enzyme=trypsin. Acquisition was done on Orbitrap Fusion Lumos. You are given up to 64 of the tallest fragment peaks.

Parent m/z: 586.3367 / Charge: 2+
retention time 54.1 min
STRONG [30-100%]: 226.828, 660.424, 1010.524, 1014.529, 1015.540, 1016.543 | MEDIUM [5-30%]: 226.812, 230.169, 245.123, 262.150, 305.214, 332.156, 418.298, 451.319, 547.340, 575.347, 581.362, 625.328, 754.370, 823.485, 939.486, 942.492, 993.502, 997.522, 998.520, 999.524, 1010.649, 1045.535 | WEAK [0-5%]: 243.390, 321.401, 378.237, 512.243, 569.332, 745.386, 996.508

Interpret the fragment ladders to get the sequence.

The precursor sits at m/z 586.3367 with charge 2+, so the neutral mass is 1170.659 Da.

y series, read from the C-terminus, starting from water plus a proton (19.018):
y2 262.150: +243.132 = a gap that fits R + S (order open)
y4 512.243: +250.093 = a gap that fits S + Y (order open)
y5 625.328: +113.085 = L/I
y6 754.370: +129.042 = E
Whole peptide (MH+) minus the last y ion: 417.30 = L/I with the terminal +304.21

b ladder as read from the N-terminus, with a proton (1.007) as the base:
b1 418.298: +417.291 = L/I with the terminal +304.21
b2 547.340: +129.042 = E
b3 660.424: +113.084 = L/I
b4 823.485: +163.061 = Y
Delta (MH+ - H2O - last b): 330.17 = a stretch that the mass alone does not identify

From b 823.485, y 262.150 and the neutral mass: 87.04 = S

These singly charged ions give only part of the sequence: [TMTpro]-LELYS<gap 243.132>. I and L are not distinguished.

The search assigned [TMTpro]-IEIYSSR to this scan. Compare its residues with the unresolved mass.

Gap 243.132 -> SR (243.133)
The peptide's calculated mass is 1170.657 Da.

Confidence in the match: confident, 99%
Peak labels:
660.424,b3
547.340,b2
625.328,y5
418.298,b1
823.485,b4
332.156,y3-NH3
305.214,intact tag
245.123,y2-NH3
754.370,y6
262.150,y2
512.243,y4